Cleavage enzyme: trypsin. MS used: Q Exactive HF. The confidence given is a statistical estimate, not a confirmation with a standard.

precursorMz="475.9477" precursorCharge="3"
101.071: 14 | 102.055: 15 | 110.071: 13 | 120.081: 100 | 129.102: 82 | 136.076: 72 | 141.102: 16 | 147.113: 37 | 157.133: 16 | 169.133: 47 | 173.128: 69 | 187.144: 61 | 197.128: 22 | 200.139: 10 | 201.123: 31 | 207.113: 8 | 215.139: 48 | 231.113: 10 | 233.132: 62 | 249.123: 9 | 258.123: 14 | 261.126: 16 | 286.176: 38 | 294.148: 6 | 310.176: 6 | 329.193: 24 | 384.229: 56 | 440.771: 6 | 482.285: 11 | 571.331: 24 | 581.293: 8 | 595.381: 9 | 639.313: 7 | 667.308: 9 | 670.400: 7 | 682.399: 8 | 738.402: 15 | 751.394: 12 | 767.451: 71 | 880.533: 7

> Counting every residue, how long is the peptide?
13 residues.

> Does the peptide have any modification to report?
Yes. Present: oxidation on M1.

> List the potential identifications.
M[Oxidation]ITLAIPVNKPGR (99%)

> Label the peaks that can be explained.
{"767.451": "y7", "233.132": "a2", "384.229": "y7 2+", "286.176": "int. TLA", "329.193": "y3", "571.331": "y5", "197.128": "b2-CH4SO", "261.126": "b2", "595.381": "b6-CH4SO", "670.400": "y6", "880.533": "y8", "440.771": "y8 2+"}